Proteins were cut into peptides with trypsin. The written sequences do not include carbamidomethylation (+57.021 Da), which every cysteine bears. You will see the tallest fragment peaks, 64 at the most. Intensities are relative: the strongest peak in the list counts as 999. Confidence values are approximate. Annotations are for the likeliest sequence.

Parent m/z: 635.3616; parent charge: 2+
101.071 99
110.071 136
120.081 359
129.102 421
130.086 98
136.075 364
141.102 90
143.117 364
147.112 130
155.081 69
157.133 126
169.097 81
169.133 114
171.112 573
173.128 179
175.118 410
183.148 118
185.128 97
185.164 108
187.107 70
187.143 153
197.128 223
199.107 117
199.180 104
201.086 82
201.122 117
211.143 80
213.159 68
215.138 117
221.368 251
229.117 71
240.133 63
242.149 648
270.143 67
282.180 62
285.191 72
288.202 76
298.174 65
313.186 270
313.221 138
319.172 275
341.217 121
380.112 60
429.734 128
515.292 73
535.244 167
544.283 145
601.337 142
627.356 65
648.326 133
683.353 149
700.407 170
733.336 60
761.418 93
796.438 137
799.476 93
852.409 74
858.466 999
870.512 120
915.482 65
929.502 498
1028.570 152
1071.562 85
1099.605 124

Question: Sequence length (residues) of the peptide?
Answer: The peptide has 13 residues.

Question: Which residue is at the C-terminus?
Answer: Arginine (R)

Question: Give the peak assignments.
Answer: 175.118 (y1+ +R), 319.172 (y3+ +GS), 535.244 (y5+ +TN(+0.98)), 915.482 (y9+), 1028.570 (y10+ +I), 1099.605 (y11+ +A), 171.112 (b2+ +VA), 242.149 (b3+ +A), 143.117 (a2+), 282.180 (internal IAP)

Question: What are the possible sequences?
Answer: VAAIAPLVTN(+0.98)GSR
Reliability: 95%

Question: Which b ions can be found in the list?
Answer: b2 and b3.

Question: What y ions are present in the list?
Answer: y1, y3, y5, y9, y10 and y11.